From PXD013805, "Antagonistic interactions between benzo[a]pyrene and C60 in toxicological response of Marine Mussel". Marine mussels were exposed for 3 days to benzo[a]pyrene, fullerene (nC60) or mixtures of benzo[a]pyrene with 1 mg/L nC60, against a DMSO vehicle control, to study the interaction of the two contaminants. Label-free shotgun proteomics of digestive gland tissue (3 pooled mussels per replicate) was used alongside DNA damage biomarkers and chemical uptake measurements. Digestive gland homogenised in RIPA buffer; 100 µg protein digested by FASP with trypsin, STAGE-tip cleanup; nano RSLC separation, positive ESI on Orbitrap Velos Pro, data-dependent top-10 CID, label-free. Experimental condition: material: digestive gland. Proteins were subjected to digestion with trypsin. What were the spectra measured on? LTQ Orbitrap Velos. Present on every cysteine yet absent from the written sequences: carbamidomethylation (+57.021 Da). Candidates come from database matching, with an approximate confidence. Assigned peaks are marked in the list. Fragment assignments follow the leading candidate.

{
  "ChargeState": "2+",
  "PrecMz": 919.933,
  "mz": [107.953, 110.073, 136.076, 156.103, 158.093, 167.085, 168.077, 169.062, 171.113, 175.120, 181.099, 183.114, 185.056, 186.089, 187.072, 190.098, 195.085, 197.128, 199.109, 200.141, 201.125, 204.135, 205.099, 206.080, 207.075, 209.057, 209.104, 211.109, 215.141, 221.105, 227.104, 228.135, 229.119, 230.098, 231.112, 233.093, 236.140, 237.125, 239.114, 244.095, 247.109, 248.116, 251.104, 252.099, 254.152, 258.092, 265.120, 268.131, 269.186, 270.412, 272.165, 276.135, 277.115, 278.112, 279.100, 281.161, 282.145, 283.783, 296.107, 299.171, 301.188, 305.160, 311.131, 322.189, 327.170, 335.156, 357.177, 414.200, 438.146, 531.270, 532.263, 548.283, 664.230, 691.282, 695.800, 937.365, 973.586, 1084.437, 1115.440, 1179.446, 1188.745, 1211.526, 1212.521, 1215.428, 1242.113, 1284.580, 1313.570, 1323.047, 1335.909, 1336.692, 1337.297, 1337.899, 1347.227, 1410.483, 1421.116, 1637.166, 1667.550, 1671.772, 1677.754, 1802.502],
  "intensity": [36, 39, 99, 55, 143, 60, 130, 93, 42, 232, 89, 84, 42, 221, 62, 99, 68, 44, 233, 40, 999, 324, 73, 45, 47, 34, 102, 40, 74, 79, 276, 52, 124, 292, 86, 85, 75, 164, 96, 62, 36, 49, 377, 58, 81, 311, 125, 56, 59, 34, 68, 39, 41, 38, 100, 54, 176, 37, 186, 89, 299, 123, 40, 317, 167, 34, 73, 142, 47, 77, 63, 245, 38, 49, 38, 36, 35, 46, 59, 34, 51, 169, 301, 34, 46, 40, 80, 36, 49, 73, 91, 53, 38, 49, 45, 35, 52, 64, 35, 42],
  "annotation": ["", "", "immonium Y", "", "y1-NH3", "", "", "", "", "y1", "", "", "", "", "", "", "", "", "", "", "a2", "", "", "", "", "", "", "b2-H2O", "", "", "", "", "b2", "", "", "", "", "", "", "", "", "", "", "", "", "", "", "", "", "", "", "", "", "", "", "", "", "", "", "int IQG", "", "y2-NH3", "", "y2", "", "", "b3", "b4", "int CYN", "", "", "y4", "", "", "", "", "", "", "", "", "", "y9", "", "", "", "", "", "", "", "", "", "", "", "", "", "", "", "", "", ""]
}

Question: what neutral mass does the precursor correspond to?
1837.851 Da, which is the difference m/z − 1.00728 multiplied by 2.

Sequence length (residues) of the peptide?
Peptide length = 15 residues.

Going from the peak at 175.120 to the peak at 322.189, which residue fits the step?
Observed 147.069, residue mass 147.068, matched to phenylalanine (F).

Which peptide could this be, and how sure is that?
#1 DIQGLTPCYNEPEFR (confidence 98%)

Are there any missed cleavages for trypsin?
No site was missed.

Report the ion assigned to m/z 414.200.
Peak m/z 414.200 -> b4: the first 4 residues (DIQG), charge 1+.

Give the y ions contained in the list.
y1, y2, y4 and y9.

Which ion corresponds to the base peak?
m/z 201.125 corresponds to a2, i.e. the first 2 residues (DI), charge 1+, minus CO.